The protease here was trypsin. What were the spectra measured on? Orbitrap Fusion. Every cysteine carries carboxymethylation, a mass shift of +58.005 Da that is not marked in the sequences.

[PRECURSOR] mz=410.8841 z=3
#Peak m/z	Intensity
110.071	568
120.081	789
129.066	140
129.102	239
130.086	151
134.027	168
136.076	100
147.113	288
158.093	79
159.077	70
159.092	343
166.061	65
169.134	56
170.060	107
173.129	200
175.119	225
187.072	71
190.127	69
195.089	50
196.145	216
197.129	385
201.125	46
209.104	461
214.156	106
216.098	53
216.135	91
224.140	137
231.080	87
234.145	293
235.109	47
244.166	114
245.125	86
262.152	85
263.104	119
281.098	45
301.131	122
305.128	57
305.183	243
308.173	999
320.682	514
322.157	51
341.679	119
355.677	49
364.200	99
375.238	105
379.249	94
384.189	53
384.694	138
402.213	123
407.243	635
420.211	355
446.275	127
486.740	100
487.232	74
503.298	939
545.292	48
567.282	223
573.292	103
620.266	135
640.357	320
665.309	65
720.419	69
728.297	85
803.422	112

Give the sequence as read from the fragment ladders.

The precursor has m/z 410.8841 and charge 3+, which gives a neutral mass of 1229.630 Da.

From the C-terminus, the y series, with water plus one proton (19.018) as its origin:
y1 175.119: +156.101 = R
y2 262.152: +87.033 = S
y3 375.238: +113.086 = L/I
y4 446.275: +71.037 = A
y5 503.298: +57.023 = G
y6 640.357: +137.059 = H
y7 803.422: +163.065 = Y
The gap from the last y ion to the whole peptide (MH+) is 427.22, which corresponds to a gap that this step does not resolve

So far the sequence reads [427.22]YHGALSR, with masses in place of the unread parts. I and L are not distinguished.

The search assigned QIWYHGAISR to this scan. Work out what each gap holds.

QIW weighs 427.222, for the gap of 427.22.
Its calculated mass is 1229.631 Da, and the precursor gives 1229.630.

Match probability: 0.99
Fragment matches:
y1: 175.12
y2: 262.15
y3: 375.24
y4: 446.28
y5: 503.30
y6: 640.36
y6^2: 320.68
y7: 803.42
y7^2: 402.21
y1-17: 158.09
y2-17: 245.13
y8-17^2: 486.74
b2-18: 224.14
b4-18: 573.29
b5-18^2: 355.68
b6-18^2: 384.19
a2: 214.16
H immonium: 110.07
Y immonium: 136.08
W immonium: 159.09
Likely also present: AHVVPCFDASK, 3+, precursor 411.20. Ions: y1 147.11, b2 209.10, y2 234.15, y3 305.18, b3 308.17, b4 407.24, y4 420.21, y5 567.28, b6 665.31, y6 728.30